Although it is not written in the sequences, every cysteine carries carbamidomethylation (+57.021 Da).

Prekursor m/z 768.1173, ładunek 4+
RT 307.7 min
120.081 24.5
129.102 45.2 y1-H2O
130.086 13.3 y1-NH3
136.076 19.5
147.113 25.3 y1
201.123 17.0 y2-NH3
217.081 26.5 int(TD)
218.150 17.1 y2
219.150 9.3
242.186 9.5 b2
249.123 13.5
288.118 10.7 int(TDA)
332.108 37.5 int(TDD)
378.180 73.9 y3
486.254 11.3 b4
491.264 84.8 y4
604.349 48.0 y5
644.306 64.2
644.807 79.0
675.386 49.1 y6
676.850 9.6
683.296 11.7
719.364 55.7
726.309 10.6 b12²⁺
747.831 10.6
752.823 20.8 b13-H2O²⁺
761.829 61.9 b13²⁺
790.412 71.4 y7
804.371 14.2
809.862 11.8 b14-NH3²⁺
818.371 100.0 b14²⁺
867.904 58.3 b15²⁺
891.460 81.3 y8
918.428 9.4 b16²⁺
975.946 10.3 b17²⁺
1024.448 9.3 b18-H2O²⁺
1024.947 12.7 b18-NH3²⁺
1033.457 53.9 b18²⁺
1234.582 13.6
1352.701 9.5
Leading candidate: LKEN[Deamidated]NHCHVACSALVTDDLTDAIICAK, 0.60; LKENN[Deamidated]HCHVACSALVTDDLTDAIICAK, 0.40
Positional isomers that this scan does not fully resolve.
From protein: Lysozyme-like protein 2 (LYZL2, Q7Z4W2)
Location: 88-114

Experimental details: Source species: Homo sapiens. The sample: material: ejaculated spermatozoa. Protein digestion was performed with trypsin. Note that fragmentation was by HCD.